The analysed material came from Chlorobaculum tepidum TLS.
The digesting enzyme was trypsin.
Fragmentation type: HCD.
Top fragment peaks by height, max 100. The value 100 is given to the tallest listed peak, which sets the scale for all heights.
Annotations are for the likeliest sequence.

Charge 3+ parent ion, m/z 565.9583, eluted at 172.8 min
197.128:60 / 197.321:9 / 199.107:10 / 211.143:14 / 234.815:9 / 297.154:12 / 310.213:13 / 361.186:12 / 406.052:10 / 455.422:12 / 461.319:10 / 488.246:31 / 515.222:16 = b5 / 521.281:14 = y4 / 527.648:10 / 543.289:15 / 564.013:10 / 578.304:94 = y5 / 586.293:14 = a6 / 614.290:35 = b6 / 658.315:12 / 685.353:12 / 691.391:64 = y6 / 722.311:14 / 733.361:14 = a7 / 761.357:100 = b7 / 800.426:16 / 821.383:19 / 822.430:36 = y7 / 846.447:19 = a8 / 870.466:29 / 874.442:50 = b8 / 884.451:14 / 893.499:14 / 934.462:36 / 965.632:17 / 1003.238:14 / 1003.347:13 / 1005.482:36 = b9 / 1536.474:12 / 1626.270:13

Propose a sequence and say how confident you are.
RDADGVFLMLGQFAR - near certain